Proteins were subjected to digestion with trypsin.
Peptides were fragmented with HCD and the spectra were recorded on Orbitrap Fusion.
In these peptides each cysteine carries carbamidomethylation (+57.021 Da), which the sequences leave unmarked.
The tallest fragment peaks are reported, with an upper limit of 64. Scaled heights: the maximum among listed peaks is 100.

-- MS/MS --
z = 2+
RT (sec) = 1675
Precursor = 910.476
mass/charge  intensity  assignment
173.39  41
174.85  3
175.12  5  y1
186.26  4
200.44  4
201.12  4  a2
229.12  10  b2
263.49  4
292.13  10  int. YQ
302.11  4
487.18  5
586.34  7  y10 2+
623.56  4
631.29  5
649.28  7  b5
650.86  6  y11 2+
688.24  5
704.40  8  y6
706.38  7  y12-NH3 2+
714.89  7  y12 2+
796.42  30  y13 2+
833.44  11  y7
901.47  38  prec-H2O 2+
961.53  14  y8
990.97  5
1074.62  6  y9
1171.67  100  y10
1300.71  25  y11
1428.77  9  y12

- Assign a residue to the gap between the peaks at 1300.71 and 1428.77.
  Gap: 128.06 | Match: glutamine (Q) | Residue mass: 128.06

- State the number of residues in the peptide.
  A total of 15 residues.

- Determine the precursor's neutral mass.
  Result 1818.937 Da; calc: (m/z − 1.00728) × 2.

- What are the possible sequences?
  EVYQEPIKESLVTER
Confidence: 99%
Other possibilities: none in contention